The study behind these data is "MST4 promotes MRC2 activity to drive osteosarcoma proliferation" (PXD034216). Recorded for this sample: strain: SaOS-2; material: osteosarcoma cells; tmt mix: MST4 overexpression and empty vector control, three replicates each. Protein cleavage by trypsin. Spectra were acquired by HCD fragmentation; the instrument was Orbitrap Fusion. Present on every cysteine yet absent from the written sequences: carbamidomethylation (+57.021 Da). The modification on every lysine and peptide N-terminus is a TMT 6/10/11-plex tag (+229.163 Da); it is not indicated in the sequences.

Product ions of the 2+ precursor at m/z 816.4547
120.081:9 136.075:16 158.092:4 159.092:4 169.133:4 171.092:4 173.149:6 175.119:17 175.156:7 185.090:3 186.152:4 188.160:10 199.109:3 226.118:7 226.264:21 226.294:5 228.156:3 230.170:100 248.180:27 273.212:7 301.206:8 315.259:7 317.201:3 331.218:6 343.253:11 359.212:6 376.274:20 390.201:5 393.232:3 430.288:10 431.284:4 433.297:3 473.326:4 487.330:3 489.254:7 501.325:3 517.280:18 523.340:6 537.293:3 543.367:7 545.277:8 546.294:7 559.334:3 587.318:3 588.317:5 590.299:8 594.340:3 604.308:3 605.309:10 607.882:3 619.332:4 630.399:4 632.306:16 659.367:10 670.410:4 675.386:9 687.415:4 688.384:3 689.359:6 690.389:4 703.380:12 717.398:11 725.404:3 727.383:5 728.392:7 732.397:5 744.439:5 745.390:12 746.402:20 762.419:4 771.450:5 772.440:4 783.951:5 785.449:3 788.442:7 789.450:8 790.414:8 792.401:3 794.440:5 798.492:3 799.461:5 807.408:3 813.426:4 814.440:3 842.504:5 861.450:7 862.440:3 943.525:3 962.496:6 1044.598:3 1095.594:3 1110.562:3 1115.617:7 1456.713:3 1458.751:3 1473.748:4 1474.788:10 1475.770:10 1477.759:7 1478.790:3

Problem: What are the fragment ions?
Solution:
cleaved tag: 230.17
y1: 376.27
b3: 517.28
imm. F: 120.08
b1: 301.21
b6: 790.41
a1: 273.21
b7: 861.45
y8: 1115.62
b8: 962.50
b5: 689.36
y2: 523.34
b4: 588.32
y5: 842.50
y4: 771.45
y3: 670.41
a6: 762.42
y7: 1044.60

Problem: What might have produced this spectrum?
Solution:
#1 ATDATTATFFK, very high

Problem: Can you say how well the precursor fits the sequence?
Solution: The calculated value is m/z 816.4559, and the resulting error is -1.5 ppm.